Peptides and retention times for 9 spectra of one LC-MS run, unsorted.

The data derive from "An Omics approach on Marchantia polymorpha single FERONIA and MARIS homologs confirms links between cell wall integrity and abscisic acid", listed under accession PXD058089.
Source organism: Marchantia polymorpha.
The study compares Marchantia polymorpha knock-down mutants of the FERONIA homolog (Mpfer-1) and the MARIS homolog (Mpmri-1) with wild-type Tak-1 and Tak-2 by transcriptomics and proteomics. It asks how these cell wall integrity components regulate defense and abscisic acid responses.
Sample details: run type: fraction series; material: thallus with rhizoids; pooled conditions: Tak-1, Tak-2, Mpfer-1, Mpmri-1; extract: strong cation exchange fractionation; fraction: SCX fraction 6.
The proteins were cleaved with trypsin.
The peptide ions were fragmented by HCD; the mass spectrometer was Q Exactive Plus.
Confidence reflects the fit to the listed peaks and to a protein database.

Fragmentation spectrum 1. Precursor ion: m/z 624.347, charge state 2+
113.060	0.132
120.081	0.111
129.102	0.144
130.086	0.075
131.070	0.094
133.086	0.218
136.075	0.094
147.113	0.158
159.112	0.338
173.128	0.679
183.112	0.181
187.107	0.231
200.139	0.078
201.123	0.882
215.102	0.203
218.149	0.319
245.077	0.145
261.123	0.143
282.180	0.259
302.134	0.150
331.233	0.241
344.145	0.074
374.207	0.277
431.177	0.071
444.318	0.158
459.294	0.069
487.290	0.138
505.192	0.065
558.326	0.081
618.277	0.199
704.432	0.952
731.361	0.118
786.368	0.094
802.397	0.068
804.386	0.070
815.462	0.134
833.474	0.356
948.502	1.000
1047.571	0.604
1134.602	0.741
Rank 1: ISVDEPYLIAK, 99%
Annotation:
- 129.10: y1-H2O
- 130.09: y1-NH3
- 136.08: immonium Y
- 147.11: y1
- 159.11: internal SV-CO
- 173.13: a2
- 183.11: b2-H2O
- 187.11: internal SV
- 200.14: y2-H2O
- 201.12: b2
- 215.10: internal VD
- 218.15: y2
- 245.08: internal DE
- 261.12: internal PY
- 282.18: b3-H2O
- 302.13: internal SVD
- 331.23: y3
- 344.15: internal VDE
- 374.21: internal PYL
- 431.18: internal SVDE
- 444.32: y4
- 487.29: internal PYLI
- 505.19: internal DEPY
- 558.33: internal PYLIA
- 704.43: y6
- 786.37: b7-H2O
- 815.46: y7-H2O
- 833.47: y7
- 948.50: y8
- 1047.57: y9
- 1134.60: y10
RT: 75.5 min

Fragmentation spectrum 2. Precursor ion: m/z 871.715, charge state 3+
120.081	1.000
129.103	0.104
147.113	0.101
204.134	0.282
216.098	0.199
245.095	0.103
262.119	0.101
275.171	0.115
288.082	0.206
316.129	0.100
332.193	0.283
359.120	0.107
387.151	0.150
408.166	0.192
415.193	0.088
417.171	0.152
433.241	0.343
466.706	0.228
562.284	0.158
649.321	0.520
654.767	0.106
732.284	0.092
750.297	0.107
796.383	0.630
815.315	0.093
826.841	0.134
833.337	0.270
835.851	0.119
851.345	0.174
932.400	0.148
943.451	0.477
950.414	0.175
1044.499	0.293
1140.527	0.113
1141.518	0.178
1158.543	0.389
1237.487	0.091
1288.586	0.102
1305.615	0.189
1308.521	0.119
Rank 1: M(ox)PSDTTTTVGDDAFNTFFSETGAGK, 99%
Annotation:
- 120.08: immonium F
- 129.10: y1-H2O
- 147.11: y1
- 204.13: y2
- 216.10: internal NT
- 245.10: b2
- 262.12: internal FN
- 275.17: y3
- 288.08: internal GDD
- 332.19: y4
- 359.12: internal GDDA
- 387.15: internal VGDD
- 433.24: y5
- 562.28: y6
- 649.32: y7
- 732.28: b7-H2O
- 750.30: b7
- 796.38: y8
- 833.34: b8-H2O
- 851.35: b8
- 932.40: b9-H2O
- 943.45: y9
- 950.41: b9
- 1044.50: y10
- 1140.53: y11-H2O
- 1141.52: y22^2
- 1158.54: y11
- 1237.49: b12
- 1288.59: y12-NH3
- 1305.62: y12
- 1308.52: b13
RT: 88.3 min

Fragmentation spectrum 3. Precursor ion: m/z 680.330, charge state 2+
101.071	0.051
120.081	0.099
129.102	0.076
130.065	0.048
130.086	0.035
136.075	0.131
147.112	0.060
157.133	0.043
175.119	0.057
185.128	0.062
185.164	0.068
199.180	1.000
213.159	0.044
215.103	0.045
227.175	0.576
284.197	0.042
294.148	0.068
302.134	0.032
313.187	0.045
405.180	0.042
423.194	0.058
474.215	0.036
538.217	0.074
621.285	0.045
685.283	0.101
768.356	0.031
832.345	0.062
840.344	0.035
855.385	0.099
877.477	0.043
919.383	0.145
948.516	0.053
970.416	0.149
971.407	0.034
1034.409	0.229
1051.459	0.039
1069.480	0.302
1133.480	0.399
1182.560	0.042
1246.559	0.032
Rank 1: IIVDSFFDEM(ox)K, 99%
Annotation:
- 120.08: immonium F
- 129.10: y1-H2O
- 130.09: y1-NH3
- 147.11: y1
- 185.16: internal IV-CO
- 199.18: a2
- 213.16: internal IV
- 215.10: internal VD
- 227.18: b2
- 294.15: y2
- 302.13: internal VDS
- 405.18: y3-H2O
- 423.19: y3
- 474.22: y4-CH4SO
- 538.22: y4
- 621.29: y5-CH4SO
- 685.28: y5
- 768.36: y6-CH4SO
- 832.35: y6
- 855.39: y7-CH4SO
- 919.38: y7
- 970.42: y8-CH4SO
- 1034.41: y8
- 1069.48: y9-CH4SO
- 1133.48: y9
- 1182.56: y10-CH4SO
- 1246.56: y10
RT: 81.8 min

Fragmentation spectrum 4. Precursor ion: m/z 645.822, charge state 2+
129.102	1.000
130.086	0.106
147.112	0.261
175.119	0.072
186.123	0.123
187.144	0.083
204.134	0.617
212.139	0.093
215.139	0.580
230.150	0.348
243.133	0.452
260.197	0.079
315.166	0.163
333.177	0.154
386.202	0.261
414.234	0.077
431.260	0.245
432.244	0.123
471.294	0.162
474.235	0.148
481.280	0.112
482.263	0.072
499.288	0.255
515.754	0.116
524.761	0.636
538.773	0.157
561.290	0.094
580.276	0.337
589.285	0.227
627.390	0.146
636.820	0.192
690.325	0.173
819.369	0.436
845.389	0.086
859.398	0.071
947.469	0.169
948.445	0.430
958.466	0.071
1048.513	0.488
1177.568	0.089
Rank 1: IETKEEEVEGK, 99%
Annotation:
- 129.10: y1-H2O
- 130.09: y1-NH3
- 147.11: y1
- 186.12: y2-H2O
- 204.13: y2
- 212.14: internal TK-H2O
- 215.14: a2
- 230.15: internal TK
- 243.13: b2
- 315.17: y3-H2O
- 333.18: y3
- 414.23: y4-H2O
- 432.24: y4
- 474.24: y8^2
- 515.75: y9-H2O^2
- 524.76: y9^2
- 561.29: y5
- 580.28: y10-H2O^2
- 589.29: y10^2
- 636.82: p-H2O^2
- 690.33: y6
- 819.37: y7
- 859.40: b7
- 947.47: y8
- 958.47: b8
- 1048.51: y9
- 1177.57: y10
RT: 18.3 min

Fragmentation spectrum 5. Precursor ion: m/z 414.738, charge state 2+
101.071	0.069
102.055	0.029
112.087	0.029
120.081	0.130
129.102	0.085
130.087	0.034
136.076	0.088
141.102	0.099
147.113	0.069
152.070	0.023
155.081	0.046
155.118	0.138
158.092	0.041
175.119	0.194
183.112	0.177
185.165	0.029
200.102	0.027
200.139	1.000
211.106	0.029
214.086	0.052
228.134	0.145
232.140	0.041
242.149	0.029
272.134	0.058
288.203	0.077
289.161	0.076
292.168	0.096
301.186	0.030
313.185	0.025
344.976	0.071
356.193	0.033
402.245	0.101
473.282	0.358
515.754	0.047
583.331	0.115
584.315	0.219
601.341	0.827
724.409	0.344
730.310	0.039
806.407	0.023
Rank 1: NIQALNR, 99%
Annotation:
- 101.07: immonium Q
- 112.09: immonium R-NH3
- 158.09: y1-NH3
- 175.12: y1
- 200.10: internal QA
- 200.14: a2
- 211.11: b2-NH3
- 228.13: b2
- 242.15: internal IQ
- 272.13: y2-NH3
- 289.16: y2
- 313.19: internal IQA
- 356.19: b3
- 402.25: y3
- 473.28: y4
- 584.32: y5-NH3
- 601.34: y5
RT: 25.8 min

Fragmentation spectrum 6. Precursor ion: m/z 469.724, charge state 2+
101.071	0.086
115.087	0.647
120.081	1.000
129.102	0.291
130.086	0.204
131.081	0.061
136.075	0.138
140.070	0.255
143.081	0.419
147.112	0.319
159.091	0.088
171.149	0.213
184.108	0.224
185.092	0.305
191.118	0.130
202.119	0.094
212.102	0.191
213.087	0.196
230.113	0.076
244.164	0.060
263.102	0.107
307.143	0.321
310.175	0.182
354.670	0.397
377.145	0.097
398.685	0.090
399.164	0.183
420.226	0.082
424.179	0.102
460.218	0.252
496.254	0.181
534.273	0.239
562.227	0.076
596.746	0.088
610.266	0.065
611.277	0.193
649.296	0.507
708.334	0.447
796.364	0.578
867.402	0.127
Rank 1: AAFDNLC(cam)K, 99%
Annotation:
- 115.09: a2
- 120.08: immonium F
- 129.10: y1-H2O
- 130.09: y1-NH3
- 143.08: b2
- 147.11: y1
- 263.10: internal FD
- 307.14: y2
- 377.15: internal FDN
- 398.69: y6^2
- 420.23: y3
- 534.27: y4
- 649.30: y5
- 796.36: y6
- 867.40: y7
RT: 40.8 min

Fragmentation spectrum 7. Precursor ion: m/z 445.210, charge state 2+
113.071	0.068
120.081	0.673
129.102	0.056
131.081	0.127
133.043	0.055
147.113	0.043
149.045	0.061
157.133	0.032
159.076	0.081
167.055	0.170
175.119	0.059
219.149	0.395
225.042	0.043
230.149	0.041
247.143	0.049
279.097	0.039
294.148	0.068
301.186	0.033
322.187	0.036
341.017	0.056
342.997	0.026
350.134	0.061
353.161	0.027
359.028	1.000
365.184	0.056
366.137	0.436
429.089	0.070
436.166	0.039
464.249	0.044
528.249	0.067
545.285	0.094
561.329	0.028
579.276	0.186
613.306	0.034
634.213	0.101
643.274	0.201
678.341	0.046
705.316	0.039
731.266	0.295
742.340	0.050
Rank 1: FVDYAM(ox)K, 99%
Annotation:
- 120.08: immonium F
- 129.10: y1-H2O
- 147.11: y1
- 219.15: a2
- 230.15: y2-CH4SO
- 247.14: b2
- 294.15: y2
- 301.19: y3-CH4SO
- 350.13: internal DYA
- 365.18: y3
- 464.25: y4-CH4SO
- 528.25: y4
- 579.28: y5-CH4SO
- 643.27: y5
- 678.34: y6-CH4SO
- 742.34: y6
RT: 32.7 min

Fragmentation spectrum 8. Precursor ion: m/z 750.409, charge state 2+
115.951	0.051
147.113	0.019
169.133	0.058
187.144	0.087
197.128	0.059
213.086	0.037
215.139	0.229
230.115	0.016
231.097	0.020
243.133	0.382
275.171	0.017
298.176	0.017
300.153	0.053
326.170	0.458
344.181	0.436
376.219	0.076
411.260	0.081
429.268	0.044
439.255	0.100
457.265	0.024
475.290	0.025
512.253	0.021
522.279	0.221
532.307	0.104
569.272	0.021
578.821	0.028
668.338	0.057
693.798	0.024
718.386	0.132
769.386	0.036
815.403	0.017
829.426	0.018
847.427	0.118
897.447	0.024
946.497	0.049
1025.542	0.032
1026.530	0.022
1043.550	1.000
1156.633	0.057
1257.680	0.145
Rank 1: IETLPVEWGVTQK, 99%
Annotation:
- 147.11: y1
- 169.13: internal PV-CO
- 197.13: internal PV
- 213.09: internal ET-H2O
- 215.14: a2
- 230.12: internal TQ
- 231.10: internal ET
- 243.13: b2
- 275.17: y2
- 326.17: b3-H2O
- 344.18: b3
- 376.22: y3
- 411.26: internal TLPV
- 429.27: a4
- 439.26: b4-H2O
- 457.27: b4
- 475.29: y4
- 512.25: internal PVEW
- 522.28: y9^2
- 532.31: y5
- 569.27: internal PVEWG
- 578.82: y10^2
- 668.34: internal PVEWGV
- 718.39: y6
- 829.43: y7-H2O
- 847.43: y7
- 946.50: y8
- 1026.53: y9-NH3
- 1043.55: y9
- 1156.63: y10
- 1257.68: y11
RT: 80.7 min

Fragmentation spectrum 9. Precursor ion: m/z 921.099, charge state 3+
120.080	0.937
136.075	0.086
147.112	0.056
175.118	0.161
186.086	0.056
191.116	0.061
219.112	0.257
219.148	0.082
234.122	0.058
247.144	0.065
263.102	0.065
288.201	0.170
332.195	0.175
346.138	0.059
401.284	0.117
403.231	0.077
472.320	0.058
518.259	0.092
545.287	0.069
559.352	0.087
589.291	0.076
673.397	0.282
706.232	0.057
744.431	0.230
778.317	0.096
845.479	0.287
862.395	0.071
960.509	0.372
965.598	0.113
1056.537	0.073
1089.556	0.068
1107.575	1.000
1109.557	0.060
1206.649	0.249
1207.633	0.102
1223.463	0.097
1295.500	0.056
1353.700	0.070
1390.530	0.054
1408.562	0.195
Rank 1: FALADAGDTMDDANFVFDTANSAILR, 99%
Annotation:
- 120.08: immonium F
- 175.12: y1
- 186.09: internal AN
- 191.12: a2
- 219.11: b2
- 219.15: internal FV-CO
- 247.14: internal FV
- 263.10: internal FD
- 288.20: y2
- 332.20: b3
- 401.28: y3
- 403.23: b4
- 472.32: y4
- 518.26: b5
- 545.29: y10-H2O^2
- 559.35: y5
- 589.29: b6
- 673.40: y6
- 744.43: y7
- 845.48: y8
- 862.40: b9
- 960.51: y9
- 1089.56: y10-H2O
- 1107.58: y10
- 1206.65: y11
- 1353.70: y12
- 1408.56: b14
RT: 97.4 min